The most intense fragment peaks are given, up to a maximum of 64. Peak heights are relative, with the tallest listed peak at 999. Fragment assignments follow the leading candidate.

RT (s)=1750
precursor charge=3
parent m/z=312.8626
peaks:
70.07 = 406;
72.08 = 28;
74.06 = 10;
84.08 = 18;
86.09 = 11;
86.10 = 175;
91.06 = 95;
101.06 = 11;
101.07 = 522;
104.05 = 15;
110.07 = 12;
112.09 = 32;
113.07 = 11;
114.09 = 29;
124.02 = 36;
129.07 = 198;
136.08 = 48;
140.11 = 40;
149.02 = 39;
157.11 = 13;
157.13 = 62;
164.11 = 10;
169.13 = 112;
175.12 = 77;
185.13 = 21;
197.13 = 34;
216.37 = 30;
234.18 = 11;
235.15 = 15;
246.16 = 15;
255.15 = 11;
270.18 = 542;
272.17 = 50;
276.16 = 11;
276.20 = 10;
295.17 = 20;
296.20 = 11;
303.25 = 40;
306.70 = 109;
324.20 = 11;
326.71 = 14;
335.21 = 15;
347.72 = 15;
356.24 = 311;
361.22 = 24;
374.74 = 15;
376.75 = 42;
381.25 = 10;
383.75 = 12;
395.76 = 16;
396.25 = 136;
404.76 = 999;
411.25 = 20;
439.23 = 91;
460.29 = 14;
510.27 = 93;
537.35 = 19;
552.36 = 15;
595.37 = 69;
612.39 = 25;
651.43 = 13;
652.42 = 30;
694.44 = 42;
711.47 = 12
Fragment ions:
- y6^2, 404.76
- y6^3, 270.18
- a2, 101.07
- imm(P), 70.07
- y5^2, 356.24
- b2, 129.07
- y6-NH3^2, 396.25
- internal PV-CO, 169.13
- y4^2, 306.70
- y1, 175.12
- y4-NH3, 595.37
- y2, 272.17
- y5-NH3, 694.44
- internal PV, 197.13
- imm(R-NH3), 112.09
- imm(V), 72.08
- y4, 612.39
- y3-NH3, 411.25
- internal PVK(prop)R, 537.35
- b5-H2O^2, 246.16
- y5-NH3^2, 347.72
- y1-H2O, 157.11
- y5, 711.47
- y2-NH3, 255.15
- b6-H2O^2, 324.20
- internal PVK(prop), 381.25
Proposed sequence: GAPVK(prop)RPR
Chance of being right: 0.90
Competing matches: nothing close
Elemental formula: C41H73N15O10; Calculated monoisotopic mass: 935.5665 Da; Error: -0.5 ppm; Matched intensity: 76%; Bond coverage: 5 of 7; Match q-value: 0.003; Taxon: Homo sapiens; Measured neutral mass: 935.566 Da

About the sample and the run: The sample was taken from Homo sapiens. Recorded for this sample: strain: U2OS; material: cells (histone gel bands from total extract). The proteins had been digested by trypsin. Spectra from Q Exactive HF, fragmentation method HCD.